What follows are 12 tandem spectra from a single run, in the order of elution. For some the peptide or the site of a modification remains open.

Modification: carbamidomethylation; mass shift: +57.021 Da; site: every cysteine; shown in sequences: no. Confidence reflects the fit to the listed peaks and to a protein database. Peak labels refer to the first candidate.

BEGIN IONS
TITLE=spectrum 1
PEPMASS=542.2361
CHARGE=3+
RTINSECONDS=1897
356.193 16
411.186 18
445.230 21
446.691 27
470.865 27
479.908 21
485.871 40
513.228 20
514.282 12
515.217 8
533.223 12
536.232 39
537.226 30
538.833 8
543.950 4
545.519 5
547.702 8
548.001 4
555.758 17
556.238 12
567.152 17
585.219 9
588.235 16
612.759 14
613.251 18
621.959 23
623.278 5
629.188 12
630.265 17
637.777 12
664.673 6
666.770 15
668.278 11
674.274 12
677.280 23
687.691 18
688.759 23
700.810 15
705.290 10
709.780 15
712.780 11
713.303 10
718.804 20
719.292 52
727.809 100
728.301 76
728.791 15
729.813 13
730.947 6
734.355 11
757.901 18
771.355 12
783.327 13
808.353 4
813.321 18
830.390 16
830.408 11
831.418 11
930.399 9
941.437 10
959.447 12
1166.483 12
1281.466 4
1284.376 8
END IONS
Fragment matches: 727.809 [y12++]; 719.292 [y12-NH3++]; 536.232 [prec-H2O+++]; 677.280 [y11++]; 718.804 [y12-H2O++]; 612.759 [y10++]; 514.282 [b5+]; 533.223 [y4+]; 668.278 [y11-H2O++]; 830.408 [y7+]; 831.418 [y7+ iso1]; 547.702 [y9-NH3++]; 515.217 [y4-H2O+]
Leading candidate: AVTELNEPLSNEDR with a calcium ion in place of two protons (+37.947 Da) (unlocalised)
Confidence: about even, 40%
Could also be: none close
Measured neutral mass: 1623.686 Da

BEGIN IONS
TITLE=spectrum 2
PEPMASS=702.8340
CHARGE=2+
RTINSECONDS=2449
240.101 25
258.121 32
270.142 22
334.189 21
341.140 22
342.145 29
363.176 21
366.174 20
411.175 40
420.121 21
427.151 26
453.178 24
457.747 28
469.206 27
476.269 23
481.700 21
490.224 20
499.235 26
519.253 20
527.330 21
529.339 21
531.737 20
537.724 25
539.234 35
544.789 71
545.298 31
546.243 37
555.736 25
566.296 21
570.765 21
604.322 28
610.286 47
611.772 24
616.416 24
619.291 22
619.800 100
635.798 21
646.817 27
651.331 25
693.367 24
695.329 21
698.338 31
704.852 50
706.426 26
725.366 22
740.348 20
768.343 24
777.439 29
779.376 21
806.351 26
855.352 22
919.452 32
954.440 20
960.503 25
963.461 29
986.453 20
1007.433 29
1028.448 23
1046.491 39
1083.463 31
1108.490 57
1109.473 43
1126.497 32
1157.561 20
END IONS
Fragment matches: 1108.490 [b9-H2O+]; 1109.473 [b9-NH3+]; 1046.491 [y8+]; 1126.497 [b9+]; 1007.433 [b8-H2O+]; 469.206 [b4-H2O+]; 611.772 [b10-NH3++]; 341.140 [b3-H2O+]; 1157.561 [y9-NH3+]
Leading candidate: ETQQLCHQTLF
Confidence: about even, 50%
Could also be: none close
Measured neutral mass: 1403.653 Da

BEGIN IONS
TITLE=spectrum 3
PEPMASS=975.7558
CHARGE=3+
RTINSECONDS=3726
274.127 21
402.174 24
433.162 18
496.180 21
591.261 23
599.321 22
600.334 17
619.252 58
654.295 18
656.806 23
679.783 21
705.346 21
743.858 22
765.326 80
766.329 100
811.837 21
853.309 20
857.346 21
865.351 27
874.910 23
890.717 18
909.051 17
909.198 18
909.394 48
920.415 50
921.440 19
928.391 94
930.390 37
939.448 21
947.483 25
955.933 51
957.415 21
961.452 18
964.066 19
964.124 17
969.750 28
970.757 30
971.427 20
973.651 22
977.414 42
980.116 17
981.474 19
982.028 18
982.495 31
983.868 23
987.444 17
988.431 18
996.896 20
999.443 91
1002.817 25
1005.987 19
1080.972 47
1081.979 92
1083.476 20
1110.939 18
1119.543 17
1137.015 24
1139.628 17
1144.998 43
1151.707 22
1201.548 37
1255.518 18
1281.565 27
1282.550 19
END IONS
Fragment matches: 928.391 [b7+]; 999.443 [y17++]; 765.326 [b6+]; 619.252 [b5-H2O+]; 955.933 [y16++]; 920.415 [y8+]; 1080.972 [y18++]; 1144.998 [y19++]; 1201.548 [y20++]; 969.750 [prec-H2O+++]; 1281.565 [y21++]; 1083.476 [y9+]
Leading candidate: EAYCLQYSNN(deam)LQEDIYSETSGHFR
Confidence: about even, 45%
Could also be: EAYCLQYSN(deam)NLQEDIYSETSGHFR (less likely, 30%); EAYCLQYSNNLQ(deam)EDIYSETSGHFR (less likely, 10%)
Same sequence; the site is what is uncertain.
Source protein: Annexin A10 (ANXA10, Q9UJ72)
Location: 129-152
Measured neutral mass: 2924.246 Da

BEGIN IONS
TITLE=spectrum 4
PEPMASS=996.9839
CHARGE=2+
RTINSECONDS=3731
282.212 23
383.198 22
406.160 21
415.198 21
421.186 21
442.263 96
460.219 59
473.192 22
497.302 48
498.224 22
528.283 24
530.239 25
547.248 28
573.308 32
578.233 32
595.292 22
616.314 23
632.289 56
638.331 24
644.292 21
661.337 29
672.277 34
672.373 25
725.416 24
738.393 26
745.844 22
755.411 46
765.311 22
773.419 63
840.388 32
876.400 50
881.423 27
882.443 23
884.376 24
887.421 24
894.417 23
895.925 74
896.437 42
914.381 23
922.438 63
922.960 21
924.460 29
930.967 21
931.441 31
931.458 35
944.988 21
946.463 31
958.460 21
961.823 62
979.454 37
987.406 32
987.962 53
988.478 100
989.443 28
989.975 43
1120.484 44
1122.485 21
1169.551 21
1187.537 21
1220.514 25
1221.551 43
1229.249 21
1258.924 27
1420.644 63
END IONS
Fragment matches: 988.478 [prec-NH3++]; 442.263 [b4+]; 773.419 [b7+]; 1420.644 [y12+]; 922.438 [b16-NH3++]; 460.219 [int LTNM]; 987.962 [prec-H2O++]; 876.400 [y7+]; 755.411 [b7-H2O+]; 573.308 [b5+]; 931.441 [y16-H2O++]; 1220.514 [y10+]; 930.967 [b16++]
Leading candidate: LLTNMTVTNEYQHMLAN
Confidence: about even, 55%
Could also be: none close
Measured neutral mass: 1991.953 Da

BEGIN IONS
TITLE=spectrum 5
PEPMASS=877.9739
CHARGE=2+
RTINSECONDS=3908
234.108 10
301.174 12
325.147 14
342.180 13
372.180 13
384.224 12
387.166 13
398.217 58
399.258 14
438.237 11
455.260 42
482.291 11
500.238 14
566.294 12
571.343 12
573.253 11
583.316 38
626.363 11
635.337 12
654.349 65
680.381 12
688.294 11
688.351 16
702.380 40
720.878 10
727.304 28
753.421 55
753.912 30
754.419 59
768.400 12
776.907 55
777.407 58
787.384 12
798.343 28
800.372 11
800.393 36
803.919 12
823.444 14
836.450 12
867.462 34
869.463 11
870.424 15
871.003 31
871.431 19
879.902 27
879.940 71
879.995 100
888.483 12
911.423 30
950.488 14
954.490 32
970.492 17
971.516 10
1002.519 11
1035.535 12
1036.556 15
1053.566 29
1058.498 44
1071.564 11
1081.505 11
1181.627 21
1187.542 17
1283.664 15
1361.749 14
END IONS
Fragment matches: 654.349 [b7+]; 753.421 [b8+]; 455.260 [b5+]; 702.380 [y7+]; 583.316 [b6+]; 867.462 [b9+]; 954.490 [b10+]; 1053.566 [b11+]; 1181.627 [b12+]; 1036.556 [b11-NH3+]; 1283.664 [y13-NH3+]; 325.147 [b4-NH3+]; 342.180 [b4+]; 384.224 [int QAAL]; 888.483 [y9+]; 566.294 [b6-NH3+]; 438.237 [b5-NH3+]; 1002.519 [y10+]; 626.363 [a7+]; 869.463 [prec-NH3++]
Leading candidate: AQAALQAVNSVQSGNLAL
Confidence: almost certain, 99%
Could also be: none close
Theoretical neutral mass: 1753.9323 Da
Source protein: Polypyrimidine tract-binding protein 1 (PTBP1, P26599)
Location: 147-164
Measured neutral mass: 1753.933 Da

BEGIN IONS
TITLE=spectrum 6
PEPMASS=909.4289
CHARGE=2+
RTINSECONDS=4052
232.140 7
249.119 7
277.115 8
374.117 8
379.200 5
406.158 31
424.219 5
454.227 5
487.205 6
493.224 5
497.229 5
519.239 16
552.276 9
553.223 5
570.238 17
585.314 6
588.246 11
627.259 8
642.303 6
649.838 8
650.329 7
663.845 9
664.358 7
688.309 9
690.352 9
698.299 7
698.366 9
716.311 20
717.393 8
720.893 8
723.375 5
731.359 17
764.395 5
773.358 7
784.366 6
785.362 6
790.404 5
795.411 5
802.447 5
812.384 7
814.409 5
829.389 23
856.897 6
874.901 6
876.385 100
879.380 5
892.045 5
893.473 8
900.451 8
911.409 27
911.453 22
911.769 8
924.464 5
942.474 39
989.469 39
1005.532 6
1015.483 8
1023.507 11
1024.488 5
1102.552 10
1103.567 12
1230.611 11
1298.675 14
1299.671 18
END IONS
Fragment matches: 876.385 [y7+]; 989.469 [y8+]; 942.474 [b9+]; 829.389 [b8+]; 716.311 [b7+]; 570.238 [b5-H2O+]; 1230.611 [y11+]; 588.246 [b5+]; 1102.552 [y9+]; 688.309 [a7+]; 374.117 [b3+]; 627.259 [b6-H2O+]; 698.299 [b7-H2O+]; 487.205 [b4+]; 924.464 [b9-H2O+]
Leading candidate: EN(deam)EITGALLPCLDESR
Confidence: highly likely, 90%
Could also be: none close
Theoretical neutral mass: 1816.8513 Da
Source protein: Deoxynucleoside triphosphate triphosphohydrolase SAMHD1 (SAMHD1, Q9Y3Z3)
Location: 70-85
Measured neutral mass: 1816.843 Da

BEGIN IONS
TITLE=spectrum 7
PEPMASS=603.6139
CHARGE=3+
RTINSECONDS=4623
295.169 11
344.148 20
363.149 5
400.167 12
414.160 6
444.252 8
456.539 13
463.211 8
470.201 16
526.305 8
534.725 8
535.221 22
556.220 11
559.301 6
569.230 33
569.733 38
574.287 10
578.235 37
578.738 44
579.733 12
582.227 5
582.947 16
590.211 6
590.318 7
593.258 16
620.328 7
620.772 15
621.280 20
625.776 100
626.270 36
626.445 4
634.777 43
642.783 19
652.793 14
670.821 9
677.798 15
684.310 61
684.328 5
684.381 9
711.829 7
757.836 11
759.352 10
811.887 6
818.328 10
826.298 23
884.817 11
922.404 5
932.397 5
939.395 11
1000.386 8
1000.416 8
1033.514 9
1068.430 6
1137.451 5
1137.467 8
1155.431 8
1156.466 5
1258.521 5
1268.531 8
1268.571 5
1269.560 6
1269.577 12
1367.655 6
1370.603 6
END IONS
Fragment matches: 625.776 [b11-H2O++]; 684.310 [b12++]; 578.738 [b10++ iso1]; 634.777 [b11++]; 569.733 [b10-H2O++ iso1]; 578.235 [b10++]; 569.230 [b10-H2O++]; 826.298 [b7+]; 344.148 [b3-H2O+]; 470.201 [b8++]; 757.836 [b13++]; 295.169 [y2+]; 939.395 [b8+]; 1137.467 [b10-H2O+]; 534.725 [b9++]; 1068.430 [b9+]; 1268.571 [b11+]
Leading candidate: HSHEGDYLESIVFIY
Confidence: almost certain, 99%
Could also be: none close
Theoretical neutral mass: 1807.8417 Da
Source protein: Twinfilin-1 (TWF1, Q12792)
Location: 243-257
Measured neutral mass: 1807.820 Da

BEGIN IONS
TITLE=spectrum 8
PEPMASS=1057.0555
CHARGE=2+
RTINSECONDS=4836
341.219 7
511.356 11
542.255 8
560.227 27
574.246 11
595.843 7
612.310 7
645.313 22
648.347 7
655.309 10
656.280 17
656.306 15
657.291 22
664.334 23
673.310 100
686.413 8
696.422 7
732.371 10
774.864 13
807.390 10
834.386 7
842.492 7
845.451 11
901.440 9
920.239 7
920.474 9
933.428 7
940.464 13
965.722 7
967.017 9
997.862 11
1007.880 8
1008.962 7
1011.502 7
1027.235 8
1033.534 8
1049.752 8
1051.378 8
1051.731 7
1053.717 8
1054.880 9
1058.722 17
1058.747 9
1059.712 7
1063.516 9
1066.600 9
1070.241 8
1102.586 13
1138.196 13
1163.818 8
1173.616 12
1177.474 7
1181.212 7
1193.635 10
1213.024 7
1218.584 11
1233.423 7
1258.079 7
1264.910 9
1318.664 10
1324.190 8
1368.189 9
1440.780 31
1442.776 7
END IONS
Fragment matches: 673.310 [b7+]; 1440.780 [y15+]; 560.227 [b6+]; 645.313 [a7+]; 656.280 [b7-NH3+]; 940.464 [b10+]; 1102.586 [y11+]; 1173.616 [y12+]; 845.451 [y8+]; 655.309 [b7-H2O+]; 732.371 [y7+]; 1011.502 [b11+]
Leading candidate: VNSDSGIPGLAASVLVVSHGAY
Confidence: highly likely, 90%
Could also be: none close
Theoretical neutral mass: 2112.0851 Da
Source protein: Fructose-2,6-bisphosphatase TIGAR (TIGAR, Q9NQ88)
Location: 180-201
Measured neutral mass: 2112.096 Da

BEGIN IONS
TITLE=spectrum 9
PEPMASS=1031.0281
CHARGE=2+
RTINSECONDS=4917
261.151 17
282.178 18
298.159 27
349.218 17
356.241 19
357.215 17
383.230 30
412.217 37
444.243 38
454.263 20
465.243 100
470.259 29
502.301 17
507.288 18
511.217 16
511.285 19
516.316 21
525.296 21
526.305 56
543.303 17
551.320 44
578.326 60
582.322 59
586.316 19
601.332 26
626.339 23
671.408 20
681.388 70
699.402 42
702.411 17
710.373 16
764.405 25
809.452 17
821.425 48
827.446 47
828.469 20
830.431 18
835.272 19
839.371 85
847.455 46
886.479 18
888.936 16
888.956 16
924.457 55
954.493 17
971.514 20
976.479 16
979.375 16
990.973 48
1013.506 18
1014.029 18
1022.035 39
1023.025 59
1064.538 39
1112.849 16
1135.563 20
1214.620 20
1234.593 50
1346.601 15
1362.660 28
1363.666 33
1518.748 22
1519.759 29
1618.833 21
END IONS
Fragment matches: -
Leading candidate: unknown
Measured neutral mass: 2060.042 Da

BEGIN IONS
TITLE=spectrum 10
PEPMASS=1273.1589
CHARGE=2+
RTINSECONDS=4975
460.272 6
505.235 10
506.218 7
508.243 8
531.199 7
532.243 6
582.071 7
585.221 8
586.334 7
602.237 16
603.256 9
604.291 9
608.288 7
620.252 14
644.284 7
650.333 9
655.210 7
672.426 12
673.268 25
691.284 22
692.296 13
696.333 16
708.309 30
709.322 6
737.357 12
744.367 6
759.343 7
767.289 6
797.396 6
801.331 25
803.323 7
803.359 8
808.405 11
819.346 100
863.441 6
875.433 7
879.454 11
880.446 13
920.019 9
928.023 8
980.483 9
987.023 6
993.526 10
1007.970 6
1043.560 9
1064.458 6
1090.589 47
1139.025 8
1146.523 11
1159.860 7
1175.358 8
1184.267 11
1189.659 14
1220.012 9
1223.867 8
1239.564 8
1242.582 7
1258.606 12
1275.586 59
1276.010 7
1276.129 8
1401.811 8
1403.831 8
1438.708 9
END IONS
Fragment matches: 819.346 [b9+]; 1090.589 [y9+]; 673.268 [b8-H2O+]; 801.331 [b9-H2O+]; 691.284 [b8+]; 602.237 [b7-H2O+]; 620.252 [b7+]; 1189.659 [y10+]; 880.446 [y7+]; 993.526 [y8+]; 505.235 [y4+]; 1438.708 [b15-NH3+]; 1239.564 [b13-H2O+]; 928.023 [y16++]; 1401.811 [y12+]; 531.199 [b6-H2O+]
Leading candidate: DATSSSAAQPEVIVVPLYLVNTDR
Confidence: highly likely, 90%
Could also be: none close
Theoretical neutral mass: 2544.3071 Da
Source protein: Sorbin and SH3 domain-containing protein 1 (SORBS1, Q9BX66)
Location: 148-171
Measured neutral mass: 2544.303 Da

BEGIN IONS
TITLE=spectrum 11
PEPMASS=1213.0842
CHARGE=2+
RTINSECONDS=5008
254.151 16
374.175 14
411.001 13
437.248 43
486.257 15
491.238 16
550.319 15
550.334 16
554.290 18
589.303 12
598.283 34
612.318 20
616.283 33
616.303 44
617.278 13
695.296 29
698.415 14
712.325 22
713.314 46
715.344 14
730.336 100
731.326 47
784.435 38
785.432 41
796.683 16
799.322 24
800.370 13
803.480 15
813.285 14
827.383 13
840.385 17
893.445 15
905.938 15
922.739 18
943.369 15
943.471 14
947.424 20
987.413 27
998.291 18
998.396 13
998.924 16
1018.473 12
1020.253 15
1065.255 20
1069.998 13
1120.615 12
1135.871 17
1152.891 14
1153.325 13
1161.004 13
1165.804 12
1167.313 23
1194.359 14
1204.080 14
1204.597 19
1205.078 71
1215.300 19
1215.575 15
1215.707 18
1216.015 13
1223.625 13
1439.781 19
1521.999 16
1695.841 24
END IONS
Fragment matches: 730.336 [b7+]; 713.314 [b7-NH3+]; 616.303 [b6+]; 437.248 [y4+]; 784.435 [y7+]; 598.283 [b6-H2O+]; 987.413 [b9+]; 1695.841 [y15+]; 712.325 [b7-H2O+]; 550.334 [y5+]; 1204.080 [prec-H2O++]; 827.383 [b8+]
Leading candidate: ATENTVNPCPDDTLISFLPLAH
Confidence: highly likely, 90%
Could also be: none close
Theoretical neutral mass: 2424.1631 Da
Source protein: Long-chain-fatty-acid--CoA ligase 1 (ACSL1, P33121)
Location: 303-324
Measured neutral mass: 2424.154 Da

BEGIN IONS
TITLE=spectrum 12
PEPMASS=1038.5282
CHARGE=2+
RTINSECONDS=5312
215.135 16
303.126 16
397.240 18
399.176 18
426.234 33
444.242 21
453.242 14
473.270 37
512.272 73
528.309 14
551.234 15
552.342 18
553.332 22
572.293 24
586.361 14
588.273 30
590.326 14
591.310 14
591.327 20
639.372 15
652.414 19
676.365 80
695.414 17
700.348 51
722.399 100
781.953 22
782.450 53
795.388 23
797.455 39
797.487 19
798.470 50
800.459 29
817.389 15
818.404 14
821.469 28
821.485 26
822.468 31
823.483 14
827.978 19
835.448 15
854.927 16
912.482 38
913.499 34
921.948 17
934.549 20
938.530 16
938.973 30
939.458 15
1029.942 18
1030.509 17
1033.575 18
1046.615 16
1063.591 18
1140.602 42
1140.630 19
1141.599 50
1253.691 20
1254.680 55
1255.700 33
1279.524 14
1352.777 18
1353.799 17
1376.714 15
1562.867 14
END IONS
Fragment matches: 676.365 [y6+]; 700.348 [b6+]; 572.293 [b5+]; 1033.575 [y9+]; 1376.714 [y12+]; 817.389 [y14++]
Leading candidate: SILEEQPMDMLLGLDMLK
Confidence: less likely, 30%
Could also be: none close
Measured neutral mass: 2075.042 Da

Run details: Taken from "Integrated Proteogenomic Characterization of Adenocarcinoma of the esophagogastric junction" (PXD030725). This sample is of Homo sapiens origin. The sample: material: esophagogastric junction tissue. Digestion enzyme: trypsin. MS instrument: autoflex.